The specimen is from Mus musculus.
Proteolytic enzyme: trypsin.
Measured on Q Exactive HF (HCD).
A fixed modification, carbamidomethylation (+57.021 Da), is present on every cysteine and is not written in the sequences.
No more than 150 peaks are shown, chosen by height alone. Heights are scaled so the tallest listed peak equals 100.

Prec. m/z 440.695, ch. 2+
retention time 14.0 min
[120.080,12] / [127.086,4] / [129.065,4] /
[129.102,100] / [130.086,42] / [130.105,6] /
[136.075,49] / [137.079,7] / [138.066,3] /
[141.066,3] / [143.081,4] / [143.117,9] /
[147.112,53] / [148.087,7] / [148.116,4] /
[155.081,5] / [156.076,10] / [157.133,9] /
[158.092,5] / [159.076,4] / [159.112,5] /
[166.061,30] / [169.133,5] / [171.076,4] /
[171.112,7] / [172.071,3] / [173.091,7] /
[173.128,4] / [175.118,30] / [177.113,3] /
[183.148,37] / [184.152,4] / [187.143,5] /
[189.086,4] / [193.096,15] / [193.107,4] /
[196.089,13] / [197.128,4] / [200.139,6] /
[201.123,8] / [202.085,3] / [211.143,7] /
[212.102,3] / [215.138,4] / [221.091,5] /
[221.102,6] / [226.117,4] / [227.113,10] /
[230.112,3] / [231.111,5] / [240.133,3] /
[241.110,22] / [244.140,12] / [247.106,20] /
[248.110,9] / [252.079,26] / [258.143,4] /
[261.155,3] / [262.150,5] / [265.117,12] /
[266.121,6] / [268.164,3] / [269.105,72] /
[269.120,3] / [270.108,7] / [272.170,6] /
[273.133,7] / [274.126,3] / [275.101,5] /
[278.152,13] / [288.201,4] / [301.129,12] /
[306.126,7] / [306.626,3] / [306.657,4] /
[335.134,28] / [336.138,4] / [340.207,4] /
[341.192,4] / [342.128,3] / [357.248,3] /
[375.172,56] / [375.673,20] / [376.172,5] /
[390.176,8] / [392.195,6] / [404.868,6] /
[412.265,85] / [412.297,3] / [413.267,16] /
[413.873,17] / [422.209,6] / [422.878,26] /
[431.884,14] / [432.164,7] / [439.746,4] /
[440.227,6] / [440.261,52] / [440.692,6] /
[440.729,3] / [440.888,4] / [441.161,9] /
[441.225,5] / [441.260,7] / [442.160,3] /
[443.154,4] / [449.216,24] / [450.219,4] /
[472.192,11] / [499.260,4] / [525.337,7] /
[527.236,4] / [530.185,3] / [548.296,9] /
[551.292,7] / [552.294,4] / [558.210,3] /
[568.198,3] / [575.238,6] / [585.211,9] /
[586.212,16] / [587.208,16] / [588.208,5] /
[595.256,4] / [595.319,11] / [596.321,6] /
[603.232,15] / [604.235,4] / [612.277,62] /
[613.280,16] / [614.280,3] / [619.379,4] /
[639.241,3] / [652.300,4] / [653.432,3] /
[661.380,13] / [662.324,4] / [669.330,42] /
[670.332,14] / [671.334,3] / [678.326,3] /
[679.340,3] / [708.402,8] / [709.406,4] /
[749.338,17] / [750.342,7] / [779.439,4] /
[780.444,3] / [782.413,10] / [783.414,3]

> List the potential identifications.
{"MHYGNMK": "almost certain"}

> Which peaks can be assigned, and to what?
147.112 is y1+ +K, 278.152 is y2+ +M, 392.195 is y3+ +N, 449.216 is y4+ +G, 612.277 is y5+ +Y, 749.338 is y6+ +H, 375.172 is y6++, 269.105 is b2+ +MH, 432.164 is b3+ +Y, 603.232 is b5+ +GN, 129.102 is y1-H2O+, 130.086 is y1-NH3+, 595.256 is y5-NH3+, 241.110 is a2+, 575.238 is a5+, 440.692 is precursor++, 335.134 is int. YGN, 472.192 is int. HYGN, 136.075 is imm Y, 130.105 is y1-H2O+ M+1, 137.079 is imm Y M+1, 148.116 is y1+ M+1, 270.108 is b2+ M+1, 336.138 is int. YGN M+1, 375.673 is y6++ M+1, 376.172 is y6++ M+2, 450.219 is y4+ M+1, 604.235 is b5+ M+1, 613.280 is y5+ M+1, 614.280 is y5+ M+2, 750.342 is y6+ M+1

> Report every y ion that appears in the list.
y1, y2, y3, y4, y5 and y6.

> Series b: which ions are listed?
b2, b3 and b5.